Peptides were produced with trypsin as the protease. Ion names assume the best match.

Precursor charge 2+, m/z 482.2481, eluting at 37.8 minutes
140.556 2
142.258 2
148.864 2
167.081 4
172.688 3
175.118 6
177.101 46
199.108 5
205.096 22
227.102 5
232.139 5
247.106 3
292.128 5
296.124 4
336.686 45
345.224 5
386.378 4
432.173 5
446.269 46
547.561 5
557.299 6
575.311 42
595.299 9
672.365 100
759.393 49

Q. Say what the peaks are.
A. y1 at 175.12, y2 at 232.14, y3 at 345.22, y4 at 446.27, y5 at 575.31, y6 at 672.37, y6++ at 336.69, y7 at 759.39, b2 at 205.10, b3 at 292.13, y5-H2O at 557.30, a2 at 177.10, internal-PE-CO at 199.11, internal-PE at 227.10

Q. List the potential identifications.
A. GFSPETLGR
Estimated confidence: firm, 99%